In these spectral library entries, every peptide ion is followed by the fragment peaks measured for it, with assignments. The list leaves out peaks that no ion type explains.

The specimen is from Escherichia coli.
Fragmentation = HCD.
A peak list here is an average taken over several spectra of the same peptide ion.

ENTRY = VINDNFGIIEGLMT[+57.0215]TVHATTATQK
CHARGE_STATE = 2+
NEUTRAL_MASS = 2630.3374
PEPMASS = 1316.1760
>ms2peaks
110.071;61 <imm(H)>
120.080;45 <imm(F)>
129.102;33 <y1-H2O>
185.164;100 <a2>
209.103;29 <int HA>
213.159;60 <b2>
228.134;26 <int IN>
230.113;19 <int TQ>
234.123;19 <int NF-CO>
257.160;19 <y2-H2O>
258.144;31 <y2-NH3>
262.118;47 <int NF>
319.139;42 <int NFG>
327.202;24 <b3>
343.160;26 <int IND>
344.119;78 <int NDN>
376.218;34 <y3>
377.144;22 <int DNF>
432.223;16 <int NFGI>
434.166;26 <int DNFG>
442.229;27 <b4>
447.255;20 <y4>
491.187;54 <int NDNF>
539.244;31 <b5-NH3>
548.302;26 <y5>
556.271;22 <b5>
649.350;45 <y6>
686.312;20 <b6-NH3>
703.337;25 <b6>
720.387;54 <y7>
743.333;52 <b7-NH3>
760.360;22 <b7>
856.420;20 <b8-NH3>
857.445;76 <y8>
Confidence: high